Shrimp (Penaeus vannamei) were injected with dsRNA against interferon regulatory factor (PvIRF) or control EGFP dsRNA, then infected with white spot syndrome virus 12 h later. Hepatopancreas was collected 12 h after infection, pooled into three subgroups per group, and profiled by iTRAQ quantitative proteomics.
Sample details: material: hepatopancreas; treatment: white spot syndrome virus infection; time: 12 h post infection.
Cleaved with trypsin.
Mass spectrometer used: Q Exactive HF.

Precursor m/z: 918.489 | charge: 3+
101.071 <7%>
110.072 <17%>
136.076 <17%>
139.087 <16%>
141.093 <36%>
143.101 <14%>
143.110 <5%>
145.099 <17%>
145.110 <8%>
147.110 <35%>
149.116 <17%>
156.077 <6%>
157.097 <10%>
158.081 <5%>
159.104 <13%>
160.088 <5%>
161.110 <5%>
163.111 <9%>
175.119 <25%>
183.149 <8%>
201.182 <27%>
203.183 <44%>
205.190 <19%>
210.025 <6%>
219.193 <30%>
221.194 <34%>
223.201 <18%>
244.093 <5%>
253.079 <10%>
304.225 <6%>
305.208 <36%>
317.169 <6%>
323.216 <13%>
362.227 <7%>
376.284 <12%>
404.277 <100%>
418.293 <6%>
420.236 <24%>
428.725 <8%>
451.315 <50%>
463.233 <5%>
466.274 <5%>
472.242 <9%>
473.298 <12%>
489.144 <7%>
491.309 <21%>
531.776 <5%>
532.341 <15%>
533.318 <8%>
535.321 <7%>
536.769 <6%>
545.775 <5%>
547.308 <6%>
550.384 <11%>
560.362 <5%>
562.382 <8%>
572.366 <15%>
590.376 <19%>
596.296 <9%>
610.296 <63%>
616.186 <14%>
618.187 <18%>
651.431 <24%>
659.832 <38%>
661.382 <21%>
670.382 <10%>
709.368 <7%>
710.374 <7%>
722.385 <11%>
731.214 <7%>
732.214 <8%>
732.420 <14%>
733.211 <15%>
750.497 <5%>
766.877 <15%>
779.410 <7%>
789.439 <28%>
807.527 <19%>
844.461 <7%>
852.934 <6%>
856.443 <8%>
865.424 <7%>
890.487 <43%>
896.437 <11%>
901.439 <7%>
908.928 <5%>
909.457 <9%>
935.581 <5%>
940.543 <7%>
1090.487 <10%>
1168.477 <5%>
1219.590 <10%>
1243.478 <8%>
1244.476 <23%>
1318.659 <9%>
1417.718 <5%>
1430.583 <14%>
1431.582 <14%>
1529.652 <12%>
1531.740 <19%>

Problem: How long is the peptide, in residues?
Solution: The peptide has 20 residues.

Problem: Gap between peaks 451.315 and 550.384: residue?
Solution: Observed 99.069, residue mass 99.068, matched to valine (V).

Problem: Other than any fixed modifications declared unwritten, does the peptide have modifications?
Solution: Yes (an iTRAQ 8-plex tag on the N-terminus and an iTRAQ 8-plex tag on K20).

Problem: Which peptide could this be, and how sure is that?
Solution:
* [iTRAQ8plex]-DIHGESFEVVDQSAQGVTVK[iTRAQ8plex]	confident, 99%

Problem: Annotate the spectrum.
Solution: y1 +K[iTRAQ8plex] at 451.32, y2 +V at 550.38, y3 +T at 651.43, y4 +V at 750.50, y5 +G at 807.53, y6 +Q at 935.58, b1 +[iTRAQ8plex]-D at 420.24, b2 +I at 533.32, b3 +H at 670.38, b5 +GE at 856.44, b5^2+ at 428.73, b6^2+ +S at 472.24, b7^2+ +F at 545.78, b8 +E at 1219.59, b8^2+ at 610.30, b9 +V at 1318.66, b9^2+ at 659.83, b10 +V at 1417.72, b10^2+ at 709.37, b11^2+ +D at 766.88, b6-H2O^2+ at 463.23, b7-H2O^2+ at 536.77, b13-H2O^2+ at 865.42, b14-NH3^2+ at 901.44, Imm-Q at 101.07, Imm-H at 110.07

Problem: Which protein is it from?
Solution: Glucosidase II subunit alpha (C7M84_001073, A0A3R7PRD0), residues 110 to 129.